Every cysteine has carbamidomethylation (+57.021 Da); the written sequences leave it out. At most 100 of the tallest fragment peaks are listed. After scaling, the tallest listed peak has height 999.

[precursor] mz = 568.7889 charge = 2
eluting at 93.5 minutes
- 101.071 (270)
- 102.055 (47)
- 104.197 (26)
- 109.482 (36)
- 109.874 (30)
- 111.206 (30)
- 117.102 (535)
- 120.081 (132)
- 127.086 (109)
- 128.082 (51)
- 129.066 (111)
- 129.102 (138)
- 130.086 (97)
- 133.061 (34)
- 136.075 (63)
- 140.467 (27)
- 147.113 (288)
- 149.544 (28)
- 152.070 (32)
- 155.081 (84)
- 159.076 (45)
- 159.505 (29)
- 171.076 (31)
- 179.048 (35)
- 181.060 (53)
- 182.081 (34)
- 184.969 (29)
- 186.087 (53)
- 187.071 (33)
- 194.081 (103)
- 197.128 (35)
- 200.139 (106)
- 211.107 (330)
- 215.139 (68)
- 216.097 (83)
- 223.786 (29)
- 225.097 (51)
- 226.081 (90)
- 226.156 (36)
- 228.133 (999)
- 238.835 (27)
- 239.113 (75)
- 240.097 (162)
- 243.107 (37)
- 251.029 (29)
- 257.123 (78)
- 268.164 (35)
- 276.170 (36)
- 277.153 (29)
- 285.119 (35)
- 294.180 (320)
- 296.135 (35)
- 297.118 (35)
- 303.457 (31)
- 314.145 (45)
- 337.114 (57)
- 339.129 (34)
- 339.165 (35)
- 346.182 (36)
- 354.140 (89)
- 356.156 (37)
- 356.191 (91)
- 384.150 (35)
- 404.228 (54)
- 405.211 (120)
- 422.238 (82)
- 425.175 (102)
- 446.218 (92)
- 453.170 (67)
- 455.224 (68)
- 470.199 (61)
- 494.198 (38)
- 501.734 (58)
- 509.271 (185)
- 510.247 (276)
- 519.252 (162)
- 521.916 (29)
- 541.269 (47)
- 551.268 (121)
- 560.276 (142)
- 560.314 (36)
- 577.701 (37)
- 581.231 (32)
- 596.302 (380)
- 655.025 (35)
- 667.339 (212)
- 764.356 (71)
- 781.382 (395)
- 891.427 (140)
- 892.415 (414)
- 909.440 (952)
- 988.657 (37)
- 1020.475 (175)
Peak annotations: [(147.11, "y1"), (294.18, "y2"), (422.24, "y3"), (509.27, "y4"), (596.30, "y5"), (667.34, "y6"), (781.38, "y7"), (909.44, "y8"), (455.22, "y8 2+"), (519.25, "y9 2+"), (228.13, "b2"), (356.19, "b3"), (541.27, "b5"), (129.10, "y1-H2O"), (130.09, "y1-NH3"), (276.17, "y2-H2O"), (277.15, "y2-NH3"), (404.23, "y3-H2O"), (405.21, "y3-NH3"), (764.36, "y7-NH3"), (891.43, "y8-H2O"), (892.42, "y8-NH3"), (446.22, "y8-H2O 2+"), (1020.48, "y9-NH3"), (510.25, "y9-H2O 2+"), (211.11, "b2-NH3"), (339.17, "b3-NH3"), (200.14, "a2"), (560.28, "p-NH3 2+"), (159.08, "int. AS"), (186.09, "int. NA"), (216.10, "int. SQ"), (243.11, "int. QN"), (257.12, "int. QQ"), (314.15, "int. QNA"), (101.07, "Imm-Q"), (120.08, "Imm-F")]
Peptide: VQQNASSQFK (99%)
PTMs: none
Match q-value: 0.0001
Taxon: Brugia malayi
Precursor neutral mass: 1135.563 Da

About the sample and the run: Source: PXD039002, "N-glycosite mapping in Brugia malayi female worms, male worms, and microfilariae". The specimen is from Brugia malayi. The sample: material: whole worms; time: adult male; treatment: PNGase F deglycosylation in 18O water; extract: total tryptic peptides (no enrichment). Enzyme used for proteolysis: trypsin. Spectra were acquired on Q Exactive.